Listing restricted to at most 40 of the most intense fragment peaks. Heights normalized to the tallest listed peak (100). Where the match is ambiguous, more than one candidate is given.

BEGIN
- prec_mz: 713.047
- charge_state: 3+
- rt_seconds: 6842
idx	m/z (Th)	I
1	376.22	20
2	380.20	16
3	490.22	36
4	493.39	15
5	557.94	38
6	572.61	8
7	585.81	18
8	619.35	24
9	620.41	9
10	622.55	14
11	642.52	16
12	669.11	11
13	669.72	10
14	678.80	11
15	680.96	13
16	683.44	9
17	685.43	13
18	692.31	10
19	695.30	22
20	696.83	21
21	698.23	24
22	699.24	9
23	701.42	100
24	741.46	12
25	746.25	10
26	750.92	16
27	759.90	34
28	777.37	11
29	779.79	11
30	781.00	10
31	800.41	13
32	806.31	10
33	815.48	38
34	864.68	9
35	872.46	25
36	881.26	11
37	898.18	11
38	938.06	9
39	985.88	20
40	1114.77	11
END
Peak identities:
- 376.22: y1
- 490.22: y2
- 619.35: y3
- 777.37: y5
- 898.18: y13++
- 741.46: b4
- 872.46: b5
- 493.39: b6++
- 1114.77: b7
- 557.94: b7++
- 680.96: b9++
- 759.90: b11++
- 750.92: b11-H2O++
- 815.48: b12-H2O++
- 620.41: y3 M+1
Rank 1: [TMT6plex]-IDK[Acetyl]LMIEMDGTENK[TMT6plex] (99%)
PTMs: a TMT 6/10/11-plex tag on the N-terminus, acetylation on K3 and a TMT 6/10/11-plex tag on K14
Formula: C86[13C]8H159N19[15N]2O30S2
Calculated mass: 2136.1212 Da
Backbone bonds with an ion: 9 of 13
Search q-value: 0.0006
Protein: Alpha-enolase (ENO1, P06733)
Residues: 90-103

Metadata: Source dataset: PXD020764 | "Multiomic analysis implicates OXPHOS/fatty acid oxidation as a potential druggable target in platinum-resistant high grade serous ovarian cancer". Source organism: Homo sapiens. The sample: material: cells; health: high grade serous ovarian cancer; extract: acetyl-lysine peptide enrichment (acetylome); multiplexed conditions: cell line pairs (platinum-sensitive and resistant), carboplatin 8 h, 24 h or vehicle, plus bridge channel. The proteins had been digested by trypsin. Instrument: Orbitrap Fusion; fragmentation: CID. Expect fragment mass errors of up to 0.5 m/z.